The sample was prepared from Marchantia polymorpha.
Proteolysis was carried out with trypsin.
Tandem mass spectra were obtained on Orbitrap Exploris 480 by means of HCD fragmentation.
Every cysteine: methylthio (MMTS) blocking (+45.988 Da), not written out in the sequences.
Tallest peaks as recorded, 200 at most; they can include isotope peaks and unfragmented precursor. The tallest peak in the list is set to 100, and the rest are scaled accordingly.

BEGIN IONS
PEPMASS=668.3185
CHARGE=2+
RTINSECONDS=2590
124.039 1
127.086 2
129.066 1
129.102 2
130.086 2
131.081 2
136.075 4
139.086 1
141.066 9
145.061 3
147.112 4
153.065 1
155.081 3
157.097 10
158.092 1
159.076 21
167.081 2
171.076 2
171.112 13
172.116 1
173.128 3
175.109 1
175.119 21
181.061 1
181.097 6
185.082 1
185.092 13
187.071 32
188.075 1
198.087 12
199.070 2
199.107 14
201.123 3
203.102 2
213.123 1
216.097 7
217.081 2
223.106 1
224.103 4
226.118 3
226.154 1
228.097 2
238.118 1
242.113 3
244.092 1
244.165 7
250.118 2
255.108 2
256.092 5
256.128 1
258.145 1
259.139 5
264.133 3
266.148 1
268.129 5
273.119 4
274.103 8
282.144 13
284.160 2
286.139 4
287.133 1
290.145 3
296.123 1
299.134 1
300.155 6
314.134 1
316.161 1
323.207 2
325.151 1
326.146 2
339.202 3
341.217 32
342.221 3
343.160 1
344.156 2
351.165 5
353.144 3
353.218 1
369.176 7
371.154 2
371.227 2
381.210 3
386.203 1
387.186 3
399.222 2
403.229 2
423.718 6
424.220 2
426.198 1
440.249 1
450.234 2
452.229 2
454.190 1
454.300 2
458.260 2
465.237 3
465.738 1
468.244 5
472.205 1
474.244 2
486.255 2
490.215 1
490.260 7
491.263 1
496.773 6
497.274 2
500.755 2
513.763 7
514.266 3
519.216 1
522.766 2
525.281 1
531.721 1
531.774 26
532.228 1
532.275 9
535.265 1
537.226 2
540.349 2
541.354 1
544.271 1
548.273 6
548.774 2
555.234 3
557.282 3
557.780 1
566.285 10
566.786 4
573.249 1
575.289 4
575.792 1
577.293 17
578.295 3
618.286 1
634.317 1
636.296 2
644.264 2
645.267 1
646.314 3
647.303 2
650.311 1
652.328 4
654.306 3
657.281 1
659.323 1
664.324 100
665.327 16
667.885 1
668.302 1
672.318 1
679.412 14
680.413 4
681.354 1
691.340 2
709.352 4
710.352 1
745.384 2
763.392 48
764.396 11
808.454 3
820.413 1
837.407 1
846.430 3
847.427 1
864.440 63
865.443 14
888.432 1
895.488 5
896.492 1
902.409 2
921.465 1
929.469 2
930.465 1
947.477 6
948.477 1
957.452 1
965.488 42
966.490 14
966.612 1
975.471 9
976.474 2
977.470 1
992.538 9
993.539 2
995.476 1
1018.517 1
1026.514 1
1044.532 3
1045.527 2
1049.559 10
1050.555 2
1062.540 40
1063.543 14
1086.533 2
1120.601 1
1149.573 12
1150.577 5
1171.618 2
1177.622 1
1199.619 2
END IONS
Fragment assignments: y6 at 664.324, y8 at 864.440, y7 at 763.392, y9 at 965.488, y10 at 1062.540, b2 at 187.071, y10++ at 531.774, y1 at 175.119, a2 at 159.076, y5 at 577.293, y6 13C at 665.327, y10 13C at 1063.543, y8 13C at 865.443, y9 13C at 966.490, PT internal at 199.107, PT-CO internal at 171.112, SP internal at 185.092, PTT-H2O internal at 282.144, y11 at 1149.573, y7 13C at 764.396, y11-H2O++ at 566.285, SP-CO internal at 157.097, y10++ 13C at 532.275, b3 at 274.103, y4 at 490.260, PT-H2O internal at 181.097, PTT internal at 300.155, y9-H2O at 947.477, y8-H2O++ at 423.718, SPT-H2O internal at 268.129, y11 13C at 1150.577, b3-H2O at 256.092, y2-NH3 at 273.119, y11-H2O++ 13C at 566.786, y11++ at 575.289, SPT internal at 286.139, y8-H2O at 846.430, y10-H2O at 1044.532, y2 at 290.145, y5 13C at 578.295, SPTT internal at 387.186, y6-H2O at 646.314, TV-CO internal at 173.128, TV internal at 201.123, b4-H2O at 353.144, b7-H2O at 654.306, b6-H2O at 555.234, y10-H2O++ at 522.766, ES internal at 217.081, b4 at 371.154, PTTV internal at 399.222, y9-H2O++ at 474.244, y10-H2O 13C at 1045.527, TT internal at 203.102, y7-H2O at 745.384, y6-NH3 at 647.303, PTTVS internal at 486.255, y8-H2O++ 13C at 424.220, y3 at 403.229, SP-H2O internal at 167.081, ES-H2O internal at 199.070, b6 at 573.249, b5 at 472.205, b2 13C at 188.075, ESP-H2O internal at 296.123, y8-H2O 13C at 847.427, y11++ 13C at 575.792, TT-CO internal at 175.109, ESP internal at 314.134, y9-H2O 13C at 948.477, b7 at 672.318, y1-NH3 at 158.092, a4 at 343.160, y3-NH3 at 386.203, b5-H2O at 454.190, PT-CO internal 13C at 172.116, y4 13C at 491.263
Shortlist:
1. GESPTTVSSSIDR	0.99
Modifications: none; Matched intensity: 68%; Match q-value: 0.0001; Organism: Marchantia polymorpha; Observed mass: 1334.622 Da; Residues whose order the peaks leave open: G1-E2